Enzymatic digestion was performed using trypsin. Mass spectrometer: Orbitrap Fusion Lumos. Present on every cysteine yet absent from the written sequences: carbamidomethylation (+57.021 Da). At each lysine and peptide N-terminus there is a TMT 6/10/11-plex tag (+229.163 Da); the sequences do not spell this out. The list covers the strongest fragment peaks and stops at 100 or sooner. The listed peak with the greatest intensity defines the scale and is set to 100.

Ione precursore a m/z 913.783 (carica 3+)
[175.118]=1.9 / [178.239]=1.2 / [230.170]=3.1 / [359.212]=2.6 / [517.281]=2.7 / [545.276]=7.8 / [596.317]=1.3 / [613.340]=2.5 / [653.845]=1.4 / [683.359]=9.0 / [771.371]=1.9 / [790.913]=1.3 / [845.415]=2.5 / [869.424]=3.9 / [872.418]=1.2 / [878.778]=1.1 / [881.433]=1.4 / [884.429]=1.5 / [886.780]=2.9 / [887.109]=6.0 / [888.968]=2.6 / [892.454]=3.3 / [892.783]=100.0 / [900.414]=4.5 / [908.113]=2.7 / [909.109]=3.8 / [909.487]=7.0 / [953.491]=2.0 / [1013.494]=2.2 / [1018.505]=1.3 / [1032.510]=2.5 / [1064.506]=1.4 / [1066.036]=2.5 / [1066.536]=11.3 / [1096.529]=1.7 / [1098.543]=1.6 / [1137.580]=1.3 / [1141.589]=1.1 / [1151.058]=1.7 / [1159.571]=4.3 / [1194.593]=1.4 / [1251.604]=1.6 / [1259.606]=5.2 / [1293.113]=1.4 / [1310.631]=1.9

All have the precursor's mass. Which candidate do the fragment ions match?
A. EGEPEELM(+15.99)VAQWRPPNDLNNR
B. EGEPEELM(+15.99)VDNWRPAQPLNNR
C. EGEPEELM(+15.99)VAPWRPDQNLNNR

It's B: EGEPEELM(+15.99)VDNWRPAQPLNNR. Matching the b and y ions to the spectrum gives 7 for A, 10 for B and 7 for C.

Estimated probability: 0.99
Assigned peaks: 175.118 = y1, 230.170 = intact tag, 359.212 = b1, 517.281 = a3, 545.276 = b3, 596.317 = y5-NH3, 613.340 = y5, 683.359 = y11 2+, 771.371 = b5, 872.418 = a6, 892.454 = y8-NH3, 900.414 = b6, 908.113 = prec-NH3 3+, 909.487 = y8, 1013.494 = b7, 1096.529 = b8-CH4SO, 1259.606 = b9, 1310.631 = b10-CH4SO